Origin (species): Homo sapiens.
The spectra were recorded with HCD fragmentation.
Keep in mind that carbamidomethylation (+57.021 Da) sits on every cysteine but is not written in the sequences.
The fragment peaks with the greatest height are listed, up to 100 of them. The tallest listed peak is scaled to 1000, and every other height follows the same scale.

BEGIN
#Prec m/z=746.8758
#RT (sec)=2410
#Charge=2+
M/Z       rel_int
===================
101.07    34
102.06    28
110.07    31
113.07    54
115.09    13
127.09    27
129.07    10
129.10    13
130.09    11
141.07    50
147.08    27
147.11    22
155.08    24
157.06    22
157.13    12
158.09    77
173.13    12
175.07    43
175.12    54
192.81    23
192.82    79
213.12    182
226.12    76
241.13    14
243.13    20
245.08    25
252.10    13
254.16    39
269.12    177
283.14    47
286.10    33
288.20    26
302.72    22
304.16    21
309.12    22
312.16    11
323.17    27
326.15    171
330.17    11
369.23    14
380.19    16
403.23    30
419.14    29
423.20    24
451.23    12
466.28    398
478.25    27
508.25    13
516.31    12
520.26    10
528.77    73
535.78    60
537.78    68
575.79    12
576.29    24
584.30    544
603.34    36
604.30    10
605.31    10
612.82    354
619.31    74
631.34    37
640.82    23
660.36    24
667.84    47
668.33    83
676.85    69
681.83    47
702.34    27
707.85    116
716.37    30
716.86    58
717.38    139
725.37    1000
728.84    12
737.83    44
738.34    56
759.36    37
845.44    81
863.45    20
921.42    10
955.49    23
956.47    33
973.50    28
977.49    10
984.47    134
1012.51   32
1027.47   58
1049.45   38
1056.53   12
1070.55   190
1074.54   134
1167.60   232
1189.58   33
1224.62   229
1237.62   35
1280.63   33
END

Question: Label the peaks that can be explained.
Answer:
- y2+, 213.12
- y3+, 369.23
- y4+, 466.28
- y5+, 603.34
- y6+, 660.36
- y7+, 717.38
- y8+, 845.44
- y9+, 973.50
- y10+, 1070.55
- y10++, 535.78
- y11+, 1167.60
- y11++, 584.30
- y12+, 1224.62
- y12++, 612.82
- y13++, 676.85
- b1+, 141.07
- b2+, 269.12
- b3+, 326.15
- b4+, 423.20
- b5+, 520.26
- b10+, 1027.47
- b12+, 1280.63
- b12++, 640.82
- y9-NH3+, 956.47
- y11-NH3++, 575.79
- y12-NH3++, 604.30
- y13-NH3++, 668.33
- b2-NH3+, 252.10
- b3-NH3+, 309.12
- a1+, 113.07
- a2+, 241.13
- internal GP-CO, 127.09
- internal GP, 155.08
- internal PQ, 226.12
- internal PR, 254.16
- internal QGP, 283.14
- internal PPQ, 323.17
- internal QGPP, 380.19
- internal PPQQ, 451.23
- internal PPQQG, 508.25
- immonium Q, 101.07
- immonium H, 110.07

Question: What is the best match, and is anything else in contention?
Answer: [Carbamyl]-PQGPPQQGGHPRPP
How sure: high

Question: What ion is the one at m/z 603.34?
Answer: The annotation at m/z 603.34 is y5+, which stands for the last 5 residues (HPRPP), charge 1+.

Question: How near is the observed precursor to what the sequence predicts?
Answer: Computed m/z 746.8738, giving +2.6 ppm error.

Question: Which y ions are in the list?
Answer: y2, y3, y4, y5, y6, y7, y8, y9, y10, y11, y12 and y13.